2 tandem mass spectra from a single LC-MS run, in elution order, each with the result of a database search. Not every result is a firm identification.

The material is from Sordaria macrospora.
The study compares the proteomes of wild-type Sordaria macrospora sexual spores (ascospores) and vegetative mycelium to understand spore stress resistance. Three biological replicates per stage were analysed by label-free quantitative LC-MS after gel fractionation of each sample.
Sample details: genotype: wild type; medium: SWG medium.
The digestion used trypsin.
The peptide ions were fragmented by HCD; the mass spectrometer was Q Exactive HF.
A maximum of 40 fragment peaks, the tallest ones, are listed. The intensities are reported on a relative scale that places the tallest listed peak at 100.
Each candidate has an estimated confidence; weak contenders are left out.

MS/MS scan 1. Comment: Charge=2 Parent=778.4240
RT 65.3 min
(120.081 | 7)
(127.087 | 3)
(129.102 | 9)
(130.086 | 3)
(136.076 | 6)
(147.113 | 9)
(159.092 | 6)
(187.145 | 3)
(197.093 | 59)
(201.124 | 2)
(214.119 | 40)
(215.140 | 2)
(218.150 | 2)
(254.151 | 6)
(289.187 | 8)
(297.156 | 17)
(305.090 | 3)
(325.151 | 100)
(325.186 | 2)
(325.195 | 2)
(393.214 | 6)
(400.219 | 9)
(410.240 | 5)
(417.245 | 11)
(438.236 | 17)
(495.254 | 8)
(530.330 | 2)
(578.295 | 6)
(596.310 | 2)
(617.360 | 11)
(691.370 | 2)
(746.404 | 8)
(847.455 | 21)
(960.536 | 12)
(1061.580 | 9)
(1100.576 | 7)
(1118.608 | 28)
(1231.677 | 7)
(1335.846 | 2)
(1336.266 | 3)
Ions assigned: y1-18 129.10; y1-17 130.09; y1 147.11; TL-28 internal 187.15; b2 197.09; y2-17 201.12; TL internal 215.14; y2 218.15; y3 289.19; a3 297.16; b3 325.15; y4-17 400.22; a4 410.24; y4 417.25; b4 438.24; b5 495.25; y5 530.33; b6-18 578.30; b6 596.31; y6 617.36; b7-18 691.37; y7 746.40; y8 847.46; y9 960.54; y10 1061.58; y11 1118.61; y12 1231.68
Top candidate: VN(-17.03)QIGTLTESIQAAK - low, 50% or VNQ(-17.03)IGTLTESIQAAK - very low, 25%

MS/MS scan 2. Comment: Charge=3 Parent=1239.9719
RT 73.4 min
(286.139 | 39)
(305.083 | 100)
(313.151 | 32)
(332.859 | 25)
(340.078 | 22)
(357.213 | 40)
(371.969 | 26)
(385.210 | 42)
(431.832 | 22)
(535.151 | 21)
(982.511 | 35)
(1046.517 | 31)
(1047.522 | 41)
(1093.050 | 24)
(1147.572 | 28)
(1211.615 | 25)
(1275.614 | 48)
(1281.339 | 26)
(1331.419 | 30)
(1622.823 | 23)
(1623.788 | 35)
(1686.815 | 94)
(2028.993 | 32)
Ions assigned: b3 286.14; PGAS internal 313.15; a4 357.21; b4 385.21; y9 1046.52; y9 M+1 1047.52; y10 1147.57; b24-18(2+) 1211.62; y12 1275.61; y17 1686.82; b19 2028.99
Top candidate: GLDVVC(+57.02)IEATEIKEDGSIVPGASVGATPELVQM(+15.99)ADK via the M+3 peak - low, 60%